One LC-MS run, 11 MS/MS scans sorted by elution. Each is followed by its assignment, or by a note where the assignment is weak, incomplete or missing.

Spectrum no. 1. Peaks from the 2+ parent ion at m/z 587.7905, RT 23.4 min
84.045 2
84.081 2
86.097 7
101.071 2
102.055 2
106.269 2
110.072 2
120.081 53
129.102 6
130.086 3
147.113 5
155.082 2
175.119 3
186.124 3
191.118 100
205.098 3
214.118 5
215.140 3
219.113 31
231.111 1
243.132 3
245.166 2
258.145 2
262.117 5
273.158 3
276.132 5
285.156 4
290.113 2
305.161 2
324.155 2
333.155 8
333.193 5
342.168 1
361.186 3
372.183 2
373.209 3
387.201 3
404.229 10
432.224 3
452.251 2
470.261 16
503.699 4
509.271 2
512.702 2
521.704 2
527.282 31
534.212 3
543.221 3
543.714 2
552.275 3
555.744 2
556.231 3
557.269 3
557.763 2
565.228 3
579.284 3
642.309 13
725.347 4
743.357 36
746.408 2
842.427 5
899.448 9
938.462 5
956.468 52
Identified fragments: a2 (191.118); Imm-F (120.081); y10 (956.468); y7 (743.357); y5 (527.282); b2 (219.113); y4 (470.261); y6 (642.309); a5 (404.229); y9 (899.448); b4 (333.155); y1-H2O (129.102); internal FGG (262.117); y8 (842.427); y1 (147.113); b3 (276.132); y10-H2O (938.462); internal GGV (214.118); y7-H2O (725.347); y3 (373.209); y11++ (552.275); internal FG (205.098); y1-NH3 (130.086); b5 (432.224); internal FGGV (361.186); y4-H2O (452.251); a4 (305.161); internal GP (155.082); Imm-K-NH3 (84.081); y5-H2O (509.271); internal PPE (324.155); y7++ (372.183); y2-H2O (258.145); Imm-E (102.055); Imm-E-H2O (84.045)
Peptide: AFGGVTN[+0.9840]GPPEK
Estimated confidence: 99%

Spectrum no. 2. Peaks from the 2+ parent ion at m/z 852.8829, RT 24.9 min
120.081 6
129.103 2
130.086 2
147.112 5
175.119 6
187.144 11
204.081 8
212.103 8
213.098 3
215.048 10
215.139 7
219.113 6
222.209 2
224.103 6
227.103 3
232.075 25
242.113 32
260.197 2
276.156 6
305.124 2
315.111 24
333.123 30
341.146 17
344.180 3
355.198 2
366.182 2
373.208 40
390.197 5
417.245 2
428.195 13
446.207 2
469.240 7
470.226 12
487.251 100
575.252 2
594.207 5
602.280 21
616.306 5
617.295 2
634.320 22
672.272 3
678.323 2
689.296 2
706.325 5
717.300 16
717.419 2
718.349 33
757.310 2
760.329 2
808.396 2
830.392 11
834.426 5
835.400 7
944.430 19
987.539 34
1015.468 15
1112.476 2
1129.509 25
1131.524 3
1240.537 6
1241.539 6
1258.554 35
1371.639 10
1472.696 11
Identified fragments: y3 (373.208); y12 (1258.554); b3 (333.123); b2 (232.075); y11 (1129.509); b3-H2O (315.111); y6 (602.280); y9 (944.430); y7 (717.300); y10 (1015.468); b4-H2O (428.195); y4-H2O (470.226); y14 (1472.696); y8 (830.392); internal TI-CO (187.144); y13 (1371.639); a2 (204.081); internal TI (215.139); y2 (276.156); y12-NH3 (1241.539); y12-H2O (1240.537); y1 (147.112); internal TIE (344.180); internal PE (227.103); b6-NH3 (672.272); y1-H2O (129.103); y3-H2O (355.198); b6 (689.296); b4 (446.207); b5 (575.252); y11-NH3 (1112.476); a3 (305.124); y1-NH3 (130.086); b7 (760.329)
Peptide: AC[+57.0215]TIENANLDGGDPEK isolated at M+1
Estimated confidence: 99%

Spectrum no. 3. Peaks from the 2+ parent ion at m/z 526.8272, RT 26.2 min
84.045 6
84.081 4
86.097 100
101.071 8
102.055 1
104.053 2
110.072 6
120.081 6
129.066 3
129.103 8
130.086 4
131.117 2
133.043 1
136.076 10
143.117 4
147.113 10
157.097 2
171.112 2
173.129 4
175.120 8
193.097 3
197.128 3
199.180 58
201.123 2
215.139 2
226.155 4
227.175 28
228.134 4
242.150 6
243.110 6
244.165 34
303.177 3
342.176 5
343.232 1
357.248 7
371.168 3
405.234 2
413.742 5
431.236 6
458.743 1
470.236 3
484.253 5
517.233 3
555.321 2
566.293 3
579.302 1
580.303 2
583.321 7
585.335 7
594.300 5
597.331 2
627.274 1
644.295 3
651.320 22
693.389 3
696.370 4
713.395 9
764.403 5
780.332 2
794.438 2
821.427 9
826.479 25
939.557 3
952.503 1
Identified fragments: Imm-L/I (86.097); a2 (199.180); y2 (244.165); b2 (227.175); y7 (826.479); y1 (147.113); y6 (713.395); y1-H2O (129.103); Imm-Q (101.071); y5 (585.335); internal QN (243.110); Imm-Q-NH3 (84.045); internal LQ (242.150); internal NQV (342.176); y7++ (413.742); internal LQNQ (484.253); y2-H2O (226.155); y6-NH3 (696.370); Imm-K-NH3 (84.081); internal QV (228.134); y1-NH3 (130.086); internal VP (197.128); y8 (939.557); internal QNQV (470.236); internal QNQ (371.168); b6-NH3 (693.389); y3 (343.232)
Peptide: IILQNQVPK
Estimated confidence: 99%

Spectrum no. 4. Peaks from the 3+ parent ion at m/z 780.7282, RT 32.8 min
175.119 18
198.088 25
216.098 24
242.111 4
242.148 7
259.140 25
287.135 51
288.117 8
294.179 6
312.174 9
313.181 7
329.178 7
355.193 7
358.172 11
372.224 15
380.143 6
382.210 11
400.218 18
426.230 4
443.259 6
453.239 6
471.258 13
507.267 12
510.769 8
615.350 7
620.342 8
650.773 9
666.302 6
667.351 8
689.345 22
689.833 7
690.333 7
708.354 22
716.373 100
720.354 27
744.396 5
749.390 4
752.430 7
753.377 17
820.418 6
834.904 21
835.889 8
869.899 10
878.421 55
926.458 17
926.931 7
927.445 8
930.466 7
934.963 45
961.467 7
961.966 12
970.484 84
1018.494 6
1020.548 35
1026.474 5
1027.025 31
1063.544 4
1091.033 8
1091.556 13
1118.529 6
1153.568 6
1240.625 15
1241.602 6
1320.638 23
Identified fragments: y17++ (970.484); y15++ (878.421); b4 (287.135); y16++ (934.963); y18++ (1027.025); a4 (259.140); b3-H2O (198.088); b3 (216.098); y11++ (689.345); y14++ (834.904); y1 (175.119); b5 (400.218); y13++ (753.377); y7 (926.458); y10 (1240.625); a5 (372.224); b6 (471.258); y17-NH3++ (961.966); b5-H2O (382.210); y15-NH3++ (869.899); y2 (312.174); y5 (667.351); internal QI (242.148); y17-H2O++ (961.467); y18-NH3++ (1018.494); b6-H2O (453.239); a6 (443.259)
Peptide: ASGAIALSYGAHSNLC[+57.0215]VNQIHR isolated at M+1
Estimated confidence: 99%

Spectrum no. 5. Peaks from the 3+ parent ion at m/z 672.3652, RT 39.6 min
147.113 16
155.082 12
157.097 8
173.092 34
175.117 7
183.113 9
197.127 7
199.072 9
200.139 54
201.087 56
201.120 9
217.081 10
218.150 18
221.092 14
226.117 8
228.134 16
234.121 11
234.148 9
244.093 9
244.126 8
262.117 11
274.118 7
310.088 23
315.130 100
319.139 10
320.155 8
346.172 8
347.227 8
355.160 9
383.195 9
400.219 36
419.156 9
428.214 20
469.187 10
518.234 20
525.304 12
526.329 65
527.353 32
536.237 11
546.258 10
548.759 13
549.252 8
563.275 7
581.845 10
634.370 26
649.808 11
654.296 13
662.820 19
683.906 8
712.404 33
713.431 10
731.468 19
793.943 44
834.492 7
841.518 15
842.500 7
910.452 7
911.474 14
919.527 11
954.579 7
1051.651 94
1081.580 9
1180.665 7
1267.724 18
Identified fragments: b3 (315.130); y10 (1051.651); y10++ (526.329); b2 (201.087); y2-H2O (200.139); y15++ (793.943); a4 (400.219); a2 (173.092); y14++ (712.404); y5 (527.353); y12++ (634.370); b4 (428.214); y12 (1267.724); y2 (218.150); internal NI (228.134); y1 (147.113); y8 (841.518); internal YG (221.092); internal PLEGK (525.304); internal SE (217.081); y11-H2O++ (581.845); internal EN (244.093); internal SE-H2O (199.072); y13++ (683.906); internal GV (157.097); internal PV (197.127)
Peptide: AENIYGVSEPLEGKPVIAK isolated at M+1
Estimated confidence: 99%

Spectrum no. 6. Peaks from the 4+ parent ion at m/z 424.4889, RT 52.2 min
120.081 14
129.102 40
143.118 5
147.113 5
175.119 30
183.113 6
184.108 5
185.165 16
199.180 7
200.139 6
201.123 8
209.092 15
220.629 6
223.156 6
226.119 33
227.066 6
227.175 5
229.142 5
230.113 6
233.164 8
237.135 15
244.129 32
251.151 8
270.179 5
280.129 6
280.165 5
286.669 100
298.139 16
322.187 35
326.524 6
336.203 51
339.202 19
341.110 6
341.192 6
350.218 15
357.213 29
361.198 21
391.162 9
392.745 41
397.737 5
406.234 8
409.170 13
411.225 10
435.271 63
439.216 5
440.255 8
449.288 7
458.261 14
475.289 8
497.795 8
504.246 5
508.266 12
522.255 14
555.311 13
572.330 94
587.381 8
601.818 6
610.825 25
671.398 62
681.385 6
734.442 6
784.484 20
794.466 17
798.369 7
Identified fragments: y4++ (286.669); y4 (572.330); y3 (435.271); y5 (671.398); y5++ (336.203); y6++ (392.745); y2 (322.187); b2-H2O (226.119); b2 (244.129); y1 (175.119); b3 (357.213); y10-NH3++ (610.825); y6 (784.484); b3-H2O (339.202); internal LVH (350.218); internal VH (237.135); Imm-F (120.081); b4 (458.261); y9++ (555.311); b4-H2O (440.255); y8++ (497.795); internal HI (251.151); b7 (798.369); internal IL-CO (199.180); y7++ (449.288); internal HI-CO (223.156); internal TQ (230.113); b4-H2O++ (220.629); internal QDN[-17.0265] (341.110); internal DN[-17.0265]IL (439.216); internal IL (227.175)
Peptide: DKITQDN[-17.0265]ILVHIFR
Estimated confidence: 40%

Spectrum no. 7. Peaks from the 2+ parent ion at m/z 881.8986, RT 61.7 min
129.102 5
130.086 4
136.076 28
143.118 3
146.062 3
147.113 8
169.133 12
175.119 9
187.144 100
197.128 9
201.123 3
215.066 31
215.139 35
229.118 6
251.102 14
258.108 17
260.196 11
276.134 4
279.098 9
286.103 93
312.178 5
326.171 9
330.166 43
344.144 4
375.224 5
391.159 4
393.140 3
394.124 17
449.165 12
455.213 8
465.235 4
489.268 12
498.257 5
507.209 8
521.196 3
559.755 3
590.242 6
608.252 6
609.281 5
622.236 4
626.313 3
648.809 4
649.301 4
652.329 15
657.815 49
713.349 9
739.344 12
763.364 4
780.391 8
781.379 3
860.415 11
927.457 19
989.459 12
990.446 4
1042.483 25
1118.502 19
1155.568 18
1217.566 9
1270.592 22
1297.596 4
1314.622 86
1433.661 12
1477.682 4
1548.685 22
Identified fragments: b3 (286.103); y10 (1314.622); y10++ (657.815); b2 (215.066); Imm-Y (136.076); y8 (1118.502); a3 (258.108); y11++ (739.344); y7 (989.459); internal PV-CO (169.133); b4 (449.165); y6 (860.415); y1 (175.119); internal PVE (326.171); y5 (713.349); internal PV (197.128); y9 (1217.566); internal PVEE (455.213); internal VE (229.118); y3 (498.257); y2 (312.178); y11 (1477.682); y10-NH3++ (649.301); y10-H2O++ (648.809); y10-NH3 (1297.596); internal VE-CO (201.123); y8++ (559.755); y4 (626.313)
Peptide: [+27.9949]-DAAYPVEEFSQWHR
Estimated confidence: 75%

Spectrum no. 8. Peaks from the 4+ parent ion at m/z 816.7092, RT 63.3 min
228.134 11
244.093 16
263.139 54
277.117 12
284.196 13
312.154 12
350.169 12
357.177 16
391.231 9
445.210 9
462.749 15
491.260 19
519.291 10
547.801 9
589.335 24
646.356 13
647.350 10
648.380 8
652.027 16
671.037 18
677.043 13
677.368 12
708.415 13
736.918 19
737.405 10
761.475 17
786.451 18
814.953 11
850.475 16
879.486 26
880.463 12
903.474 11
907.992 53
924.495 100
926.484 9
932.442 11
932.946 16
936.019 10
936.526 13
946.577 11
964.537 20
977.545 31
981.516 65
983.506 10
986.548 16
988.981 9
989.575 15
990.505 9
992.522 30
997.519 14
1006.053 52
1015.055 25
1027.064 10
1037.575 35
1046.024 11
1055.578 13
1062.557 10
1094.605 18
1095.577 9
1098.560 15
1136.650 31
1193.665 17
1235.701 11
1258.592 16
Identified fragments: y8 (924.495); b17++ (907.992); b19-H2O++ (1006.053); y9 (1037.575); y10 (1136.650); b19++ (1015.055); y5 (589.335); b18++ (964.537); b13++ (736.918); b14++ (786.451); b7 (761.475); internal GAD (244.093); internal GADL (357.177); b16++ (850.475); y8++ (462.749); b19+++ (677.043); b3 (284.196); b20-H2O++ (1055.578); b8 (946.577); b15++ (814.953); y11 (1235.701); internal NI (228.134); y9++ (519.291); y3 (391.231); b6 (648.380)
Peptide: GLILHNIK[+57.0215]PSNIDVGADLTVVLPTHPTPFK
Estimated confidence: 80%
Alternatives: GLILHNIKPSNID[+57.0215]VGADLTVVLPTHPTPFK (confidence 5%)

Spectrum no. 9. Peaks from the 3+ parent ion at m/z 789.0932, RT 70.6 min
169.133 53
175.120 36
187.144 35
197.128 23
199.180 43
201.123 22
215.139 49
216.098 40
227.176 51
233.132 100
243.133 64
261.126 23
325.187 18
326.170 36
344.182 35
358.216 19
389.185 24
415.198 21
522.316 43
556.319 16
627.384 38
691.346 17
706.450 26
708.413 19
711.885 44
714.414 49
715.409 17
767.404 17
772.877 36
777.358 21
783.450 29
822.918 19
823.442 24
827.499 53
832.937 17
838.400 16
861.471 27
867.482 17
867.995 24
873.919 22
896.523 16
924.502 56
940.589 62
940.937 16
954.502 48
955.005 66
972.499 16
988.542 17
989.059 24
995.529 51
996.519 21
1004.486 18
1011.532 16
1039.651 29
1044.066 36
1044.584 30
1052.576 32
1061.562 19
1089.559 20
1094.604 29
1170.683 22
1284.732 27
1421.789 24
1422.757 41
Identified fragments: a2 (233.132); y8 (940.589); y7 (827.499); y6 (714.414); y5 (627.384); y18-NH3++ (1044.066); y1 (175.120); y18++ (1052.576); y9 (1039.651); y11 (1284.732); y12 (1421.789); b3 (389.185); b2 (261.126); b2-CH4SO (197.128); y10 (1170.683); b3-CH4SO (325.187); y17++ (988.542); y15++ (867.482)
Peptide: M[+15.9949]LQELAQIHNMVIISPILER isolated at M+1
Estimated confidence: 65%
Alternatives: M[+15.9949]LQELAQ[+0.9840]IHNMVIISPILER (confidence 15%); M[+15.9949]LQELAQIHN[+0.9840]MVIISPILER (confidence 5%)

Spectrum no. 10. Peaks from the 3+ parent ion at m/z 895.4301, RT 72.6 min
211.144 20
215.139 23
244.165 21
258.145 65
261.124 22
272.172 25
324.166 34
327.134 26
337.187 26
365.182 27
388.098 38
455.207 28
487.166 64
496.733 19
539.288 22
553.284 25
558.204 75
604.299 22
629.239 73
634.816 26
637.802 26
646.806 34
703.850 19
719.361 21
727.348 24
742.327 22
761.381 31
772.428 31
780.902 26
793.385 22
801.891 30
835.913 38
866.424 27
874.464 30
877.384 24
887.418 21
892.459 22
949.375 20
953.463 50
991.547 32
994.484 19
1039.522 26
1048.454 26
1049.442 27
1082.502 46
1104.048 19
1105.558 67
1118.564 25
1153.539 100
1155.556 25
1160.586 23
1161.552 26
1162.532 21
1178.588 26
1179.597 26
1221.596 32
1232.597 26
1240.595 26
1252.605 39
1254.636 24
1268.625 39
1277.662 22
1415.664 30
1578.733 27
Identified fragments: y10 (1153.539); b9 (1105.558); y2-H2O (258.145); y8 (953.463); y9 (1082.502); b10 (1268.625); y11 (1252.605); y12 (1415.664); y7 (866.424); y13 (1578.733); y19++ (1155.556); b2 (261.124); b5 (604.299); internal IYYV (539.288); y6 (719.361)
Peptide: YPITEYQPIYYVAESFEDAKEK isolated at M+1
Estimated confidence: 98%

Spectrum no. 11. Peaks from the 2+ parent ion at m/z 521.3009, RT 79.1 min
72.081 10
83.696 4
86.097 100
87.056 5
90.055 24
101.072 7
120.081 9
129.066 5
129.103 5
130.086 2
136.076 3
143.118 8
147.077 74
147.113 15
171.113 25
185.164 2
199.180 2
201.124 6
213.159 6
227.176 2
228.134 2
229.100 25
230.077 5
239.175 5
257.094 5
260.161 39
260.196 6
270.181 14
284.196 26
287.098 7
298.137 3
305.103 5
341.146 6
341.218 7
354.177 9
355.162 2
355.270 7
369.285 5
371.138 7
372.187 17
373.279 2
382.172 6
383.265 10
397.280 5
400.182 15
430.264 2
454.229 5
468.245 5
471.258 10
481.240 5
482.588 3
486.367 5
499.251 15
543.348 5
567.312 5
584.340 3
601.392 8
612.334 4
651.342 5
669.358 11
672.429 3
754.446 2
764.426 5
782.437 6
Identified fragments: Imm-L/I (86.097); y2 (147.077); y3 (260.161); internal IGI (284.196); internal GL (171.113); y1 (90.055); a5 (372.187); b5 (400.182); b6 (499.251); internal GLV (270.181); b8 (669.358); a6 (471.258); internal GLVI (383.265); Imm-V (72.081); internal GL-CO (143.118); b4 (287.098); internal GIIG (341.218); b9 (782.437); b5-H2O (382.172); internal LV (213.159); b6-H2O (481.240); b3 (230.077); y6 (543.348); a2 (87.056); b8-H2O (651.342); internal IGII (397.280); b9-H2O (764.426); y2-H2O (129.066); b7 (612.334); a7 (584.340); internal LV-CO (185.164); y5 (430.264); internal II-CO (199.180); internal II (227.176); a9 (754.446)
Peptide: GGDGLVIGIIGA
Estimated confidence: 99%

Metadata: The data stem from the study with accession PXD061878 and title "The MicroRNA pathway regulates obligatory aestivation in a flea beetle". The sample derives from Psylliodes chrysocephalus. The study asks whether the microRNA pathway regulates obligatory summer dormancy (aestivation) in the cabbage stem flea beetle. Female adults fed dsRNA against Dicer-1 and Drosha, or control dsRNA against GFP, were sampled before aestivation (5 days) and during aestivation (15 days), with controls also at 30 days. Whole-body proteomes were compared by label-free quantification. Experimental condition: material: whole body, adult females (pool of 4). Enzyme: trypsin. Note that the data were acquired on Q Exactive with HCD fragmentation.